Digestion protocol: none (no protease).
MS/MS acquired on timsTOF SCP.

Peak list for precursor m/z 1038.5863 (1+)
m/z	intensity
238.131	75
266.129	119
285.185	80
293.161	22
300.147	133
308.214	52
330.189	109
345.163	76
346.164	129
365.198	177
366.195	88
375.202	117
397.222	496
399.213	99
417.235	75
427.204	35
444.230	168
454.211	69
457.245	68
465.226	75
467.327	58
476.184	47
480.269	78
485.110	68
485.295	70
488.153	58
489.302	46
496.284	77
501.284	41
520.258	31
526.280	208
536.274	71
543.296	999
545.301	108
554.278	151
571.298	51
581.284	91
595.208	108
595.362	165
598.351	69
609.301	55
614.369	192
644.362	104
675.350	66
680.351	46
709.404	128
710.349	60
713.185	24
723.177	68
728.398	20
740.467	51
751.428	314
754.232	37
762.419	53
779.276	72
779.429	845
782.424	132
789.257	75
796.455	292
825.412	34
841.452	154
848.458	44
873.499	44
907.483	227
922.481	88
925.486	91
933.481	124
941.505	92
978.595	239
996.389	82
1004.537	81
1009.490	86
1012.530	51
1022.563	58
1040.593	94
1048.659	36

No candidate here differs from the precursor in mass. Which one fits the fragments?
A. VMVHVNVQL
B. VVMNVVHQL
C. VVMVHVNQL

VVMNVVHQL, choice B. b and y ions matched in the spectrum: 5 for A, 9 for B and 4 for C.

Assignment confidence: near certain, 99%
Fragment assignments: 397.222 = y3 +HQL | 496.284 = y4 +V | 595.362 = y5 +V | 709.404 = y6 +N | 330.189 = b3 +VVM | 444.230 = b4 +N | 543.296 = b5 +V | 779.429 = b7 +VH | 907.483 = b8 +Q | 922.481 = y8-NH3 | 427.204 = b4-NH3 | 526.280 = b5-NH3 | 751.428 = a7 | 345.163 = internal-VMN | 365.198 = internal-VHQ | 366.195 = internal-VHQ 13C